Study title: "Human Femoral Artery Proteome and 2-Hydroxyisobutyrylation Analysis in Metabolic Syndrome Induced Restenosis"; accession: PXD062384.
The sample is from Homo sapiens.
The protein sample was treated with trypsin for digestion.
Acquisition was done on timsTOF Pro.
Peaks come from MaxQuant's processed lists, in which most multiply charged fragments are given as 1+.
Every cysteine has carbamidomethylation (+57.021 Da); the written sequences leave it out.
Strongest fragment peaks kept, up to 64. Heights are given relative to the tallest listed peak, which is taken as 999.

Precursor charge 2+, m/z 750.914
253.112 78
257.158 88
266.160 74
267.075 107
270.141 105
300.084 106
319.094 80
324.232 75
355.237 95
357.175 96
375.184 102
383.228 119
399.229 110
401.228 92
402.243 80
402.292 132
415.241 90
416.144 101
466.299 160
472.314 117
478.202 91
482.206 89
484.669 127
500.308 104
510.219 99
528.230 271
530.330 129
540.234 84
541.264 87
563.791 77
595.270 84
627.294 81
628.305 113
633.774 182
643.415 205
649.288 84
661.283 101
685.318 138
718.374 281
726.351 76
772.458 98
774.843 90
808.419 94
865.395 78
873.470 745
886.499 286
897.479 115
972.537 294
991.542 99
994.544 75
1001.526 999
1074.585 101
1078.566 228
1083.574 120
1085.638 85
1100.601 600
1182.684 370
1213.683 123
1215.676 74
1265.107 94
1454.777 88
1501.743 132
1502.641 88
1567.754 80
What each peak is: 1001.526: y8; 1100.601: y9; 886.499: y7; 643.415: y5; 530.330: y4; 1213.683: y10; 1083.574: y9-NH3; 383.228: b4-H2O; 472.314: a5; 270.141: b3-H2O; 500.308: b5; 772.458: y6; 357.175: int(NEI)
Rank 1: SLSLVDNEIELLR (secure, 99%)
Mods: none
Theoretical neutral mass: 1499.8195 Da
Share of listed intensity explained: 32%
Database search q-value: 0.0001
Protein match: Transforming growth factor beta activator LRRC32 (LRRC32, Q14392)
Location: 447-459
Taxon: Homo sapiens
Order not shown by the fragments: S1-S3, E10-R13